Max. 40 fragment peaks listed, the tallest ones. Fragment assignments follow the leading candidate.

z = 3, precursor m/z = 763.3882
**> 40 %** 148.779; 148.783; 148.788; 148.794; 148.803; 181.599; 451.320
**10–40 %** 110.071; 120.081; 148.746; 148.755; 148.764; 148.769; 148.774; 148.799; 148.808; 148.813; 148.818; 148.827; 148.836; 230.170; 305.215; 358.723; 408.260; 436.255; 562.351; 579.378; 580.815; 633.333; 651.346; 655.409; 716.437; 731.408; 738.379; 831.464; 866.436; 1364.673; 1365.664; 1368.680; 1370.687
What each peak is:
* 451.320 = y1+
* 579.378 = y2+
* 716.437 = y3+
* 358.723 = y3++
* 831.464 = y4+
* 580.815 = y7++
* 436.255 = b1+
* 651.346 = b3+
* 738.379 = b4+
* 866.436 = b5+
* 562.351 = y2-NH3+
* 633.333 = b3-H2O+
* 408.260 = a1+
* 110.071 = immonium H
* 120.081 = immonium F
* 305.215 = tag ion
Matches:
- (tmtpro)-MSQSQFDSLEDHQK(tmtpro) [0.99]
PTMs: a TMTpro tag on the N-terminus and a TMTpro tag on K14
Calculated mass: 2287.1400 Da
Mass error: +1.2 ppm
Protein's organism: Mus musculus
Measured neutral mass: 2287.143 Da

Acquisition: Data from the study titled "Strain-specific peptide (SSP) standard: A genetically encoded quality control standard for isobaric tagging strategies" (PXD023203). The sample originates from Mus musculus. Conditions of this sample: material: liver; mixed channels: liver from 8 mouse strains (129S1/SvImJ, A/J, C57BL/6J, CAST/EiJ, NOD/ShiLtJ, NZO/HlLtJ, PWK/PhJ, WSB/EiJ). Proteins were cut into peptides with trypsin. Instrument and fragmentation method: Orbitrap Eclipse, HCD.